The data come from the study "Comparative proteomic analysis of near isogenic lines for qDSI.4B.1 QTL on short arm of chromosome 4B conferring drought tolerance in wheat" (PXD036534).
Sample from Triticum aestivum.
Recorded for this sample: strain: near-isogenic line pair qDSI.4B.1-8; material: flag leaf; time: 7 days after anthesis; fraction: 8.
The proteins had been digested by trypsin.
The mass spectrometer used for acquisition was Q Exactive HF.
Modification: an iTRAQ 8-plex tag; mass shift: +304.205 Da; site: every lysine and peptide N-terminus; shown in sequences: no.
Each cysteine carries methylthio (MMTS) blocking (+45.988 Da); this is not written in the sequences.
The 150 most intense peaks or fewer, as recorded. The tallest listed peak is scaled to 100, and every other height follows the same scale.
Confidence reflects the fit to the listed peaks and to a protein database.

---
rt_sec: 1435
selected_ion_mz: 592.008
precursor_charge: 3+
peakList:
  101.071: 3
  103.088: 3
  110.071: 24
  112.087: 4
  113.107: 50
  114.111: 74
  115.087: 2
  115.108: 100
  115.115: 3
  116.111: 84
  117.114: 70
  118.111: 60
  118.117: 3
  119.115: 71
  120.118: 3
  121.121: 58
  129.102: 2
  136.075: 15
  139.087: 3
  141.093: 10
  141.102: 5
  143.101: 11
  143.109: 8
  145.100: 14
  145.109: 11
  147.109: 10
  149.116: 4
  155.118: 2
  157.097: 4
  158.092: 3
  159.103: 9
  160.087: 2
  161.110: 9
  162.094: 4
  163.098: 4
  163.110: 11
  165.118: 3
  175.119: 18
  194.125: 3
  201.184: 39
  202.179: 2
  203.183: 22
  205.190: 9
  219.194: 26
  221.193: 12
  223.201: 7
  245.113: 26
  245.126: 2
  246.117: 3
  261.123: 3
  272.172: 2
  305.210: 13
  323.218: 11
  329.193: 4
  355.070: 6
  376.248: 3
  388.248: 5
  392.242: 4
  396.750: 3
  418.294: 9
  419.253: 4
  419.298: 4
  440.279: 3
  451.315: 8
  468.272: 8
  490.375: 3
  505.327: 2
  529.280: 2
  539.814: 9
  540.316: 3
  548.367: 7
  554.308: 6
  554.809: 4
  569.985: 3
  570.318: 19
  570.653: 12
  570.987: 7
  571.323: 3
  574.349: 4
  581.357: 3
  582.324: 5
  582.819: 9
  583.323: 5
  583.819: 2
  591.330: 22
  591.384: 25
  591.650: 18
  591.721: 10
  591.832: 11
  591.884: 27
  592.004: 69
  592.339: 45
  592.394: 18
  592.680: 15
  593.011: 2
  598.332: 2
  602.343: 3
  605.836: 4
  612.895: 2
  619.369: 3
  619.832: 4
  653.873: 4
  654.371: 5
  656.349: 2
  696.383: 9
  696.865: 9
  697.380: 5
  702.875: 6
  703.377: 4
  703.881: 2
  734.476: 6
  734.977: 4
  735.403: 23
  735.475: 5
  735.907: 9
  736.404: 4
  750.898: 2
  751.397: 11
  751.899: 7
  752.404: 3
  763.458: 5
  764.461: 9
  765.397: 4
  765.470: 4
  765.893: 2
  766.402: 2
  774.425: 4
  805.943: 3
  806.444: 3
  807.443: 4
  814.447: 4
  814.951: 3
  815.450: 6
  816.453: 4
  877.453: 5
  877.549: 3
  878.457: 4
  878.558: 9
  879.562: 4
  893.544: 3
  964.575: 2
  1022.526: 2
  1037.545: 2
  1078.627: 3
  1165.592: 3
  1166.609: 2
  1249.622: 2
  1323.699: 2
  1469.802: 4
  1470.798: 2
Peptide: YLDANSAGAKR [85%]
Modifications: only the fixed ones; Molecular formula: C63[13C]14H128N22[15N]2O23; Theoretical neutral mass: 1772.9995 Da; Intensity explained: 48%; Backbone bonds with an ion: 5 of 10; Neutral mass: 1773.002 Da
Ion assignments: 115.108: reporter ion, 116.111: reporter ion, 114.111: reporter ion, 119.115: reporter ion, 117.114: reporter ion, 592.004: precursor 3+, 118.111: reporter ion, 121.121: reporter ion, 113.107: reporter ion, 592.339: precursor 3+ 13C, 175.119: y1, 136.075: immonium Y, 305.210: cleaved tag, 696.383: b3, 539.814: y8 2+, 468.272: b1, 654.371: y10 2+ 13C, 112.087: immonium R-NH3, 653.873: y10 2+, 158.092: y1-NH3, 540.316: y8 2+ 13C, 115.115: reporter ion, 1078.627: y8, 120.118: reporter ion, 440.279: a1, 118.117: reporter ion, 893.544: y6, 581.357: b2